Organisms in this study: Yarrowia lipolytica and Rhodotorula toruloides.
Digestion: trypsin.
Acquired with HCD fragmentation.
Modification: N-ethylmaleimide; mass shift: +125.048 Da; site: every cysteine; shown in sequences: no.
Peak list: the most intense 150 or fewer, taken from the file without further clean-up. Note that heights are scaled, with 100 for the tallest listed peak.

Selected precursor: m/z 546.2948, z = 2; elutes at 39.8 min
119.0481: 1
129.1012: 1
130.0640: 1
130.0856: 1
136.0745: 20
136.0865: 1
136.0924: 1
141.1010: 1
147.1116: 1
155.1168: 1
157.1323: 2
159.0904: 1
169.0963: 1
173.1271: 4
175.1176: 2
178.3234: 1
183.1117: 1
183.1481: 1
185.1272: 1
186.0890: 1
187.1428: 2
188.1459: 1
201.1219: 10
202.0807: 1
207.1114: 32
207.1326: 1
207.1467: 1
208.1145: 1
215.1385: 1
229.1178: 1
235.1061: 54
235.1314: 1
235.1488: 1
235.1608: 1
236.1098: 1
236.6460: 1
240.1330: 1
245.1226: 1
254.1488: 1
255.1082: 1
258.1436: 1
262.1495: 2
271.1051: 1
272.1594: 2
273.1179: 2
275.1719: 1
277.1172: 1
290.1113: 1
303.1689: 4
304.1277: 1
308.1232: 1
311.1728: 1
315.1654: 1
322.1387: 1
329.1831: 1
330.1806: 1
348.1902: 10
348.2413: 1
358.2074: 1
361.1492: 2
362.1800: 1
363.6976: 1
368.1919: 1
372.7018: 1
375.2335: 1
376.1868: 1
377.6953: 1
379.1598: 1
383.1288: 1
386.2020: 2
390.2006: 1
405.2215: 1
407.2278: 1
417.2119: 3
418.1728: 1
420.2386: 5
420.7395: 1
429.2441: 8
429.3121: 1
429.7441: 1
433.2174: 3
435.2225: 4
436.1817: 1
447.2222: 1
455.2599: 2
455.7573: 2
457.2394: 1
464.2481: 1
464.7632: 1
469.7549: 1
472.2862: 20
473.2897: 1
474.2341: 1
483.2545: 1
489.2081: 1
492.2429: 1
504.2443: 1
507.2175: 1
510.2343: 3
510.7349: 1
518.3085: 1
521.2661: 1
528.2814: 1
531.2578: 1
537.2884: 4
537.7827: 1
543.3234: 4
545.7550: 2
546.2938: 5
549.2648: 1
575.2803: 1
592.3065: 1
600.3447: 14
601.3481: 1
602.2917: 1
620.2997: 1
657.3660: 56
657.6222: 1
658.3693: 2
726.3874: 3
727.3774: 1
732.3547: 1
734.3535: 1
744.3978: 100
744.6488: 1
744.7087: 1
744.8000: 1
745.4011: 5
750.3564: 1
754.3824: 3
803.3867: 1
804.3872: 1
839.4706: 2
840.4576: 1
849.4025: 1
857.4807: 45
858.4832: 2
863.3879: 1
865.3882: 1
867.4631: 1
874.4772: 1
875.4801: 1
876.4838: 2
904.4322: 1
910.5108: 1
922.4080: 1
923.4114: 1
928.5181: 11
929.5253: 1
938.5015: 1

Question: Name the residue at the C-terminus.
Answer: R, that is, arginine.

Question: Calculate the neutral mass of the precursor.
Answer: The calculation (m/z − 1.00728) × 2 returns 1090.575 Da.

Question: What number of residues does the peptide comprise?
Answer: Length: 11 residues.

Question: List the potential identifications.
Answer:
- YALSGGAPISR (0.99)

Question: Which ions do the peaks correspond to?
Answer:
* 136.0745 = immonium Y
* 141.1010 = int(AP-28)
* 157.1323 = int(AL-28)
* 169.0963 = int(AP)
* 173.1271 = int(LS-28)
* 175.1176 = y1
* 183.1117 = int(LS-18)
* 185.1272 = int(AL)
* 201.1219 = int(LS)
* 202.0807 = int(SGG)
* 207.1114 = a2
* 208.1145 = a2 M+1
* 235.1061 = b2
* 240.1330 = int(LSG-18)
* 245.1226 = y2-17
* 254.1488 = int(ALS-18)
* 258.1436 = int(LSG)
* 262.1495 = y2
* 272.1594 = int(ALS)
* 273.1179 = int(SGGA)
* 315.1654 = int(LSGG)
* 329.1831 = y7^2
* 330.1806 = b3-18
* 348.1902 = b3
* 358.2074 = y3-17
* 363.6976 = y8-18^2
* 372.7018 = y8^2
* 375.2335 = y3
* 407.2278 = a4
* 417.2119 = b4-18
* 420.2386 = y9-18^2
* 420.7395 = y9-18^2 M+1
* 429.2441 = y9^2
* 429.7441 = y9^2 M+1
* 435.2225 = b4
* 455.2599 = y4-17
* 455.7573 = y10-18^2
* 464.2481 = a5
* 464.7632 = y10^2
* 472.2862 = y4
* 473.2897 = y4 M+1
* 474.2341 = b5-18
* 492.2429 = b5
* 521.2661 = a6
* 531.2578 = b6-18
* 537.2884 = p-18^2
* 537.7827 = p-17^2
* 543.3234 = y5
* 546.2938 = p^2
* 549.2648 = b6
* 592.3065 = a7
* 600.3447 = y6
* 601.3481 = y6 M+1
* 602.2917 = b7-18
* 620.2997 = b7
* 657.3660 = y7
* 658.3693 = y7 M+1
* 726.3874 = y8-18
* 727.3774 = y8-17
* 744.3978 = y8
* 839.4706 = y9-18
* 840.4576 = y9-17
* 857.4807 = y9
* 858.4832 = y9 M+1
* 910.5108 = y10-18
* 928.5181 = y10
* 929.5253 = y10 M+1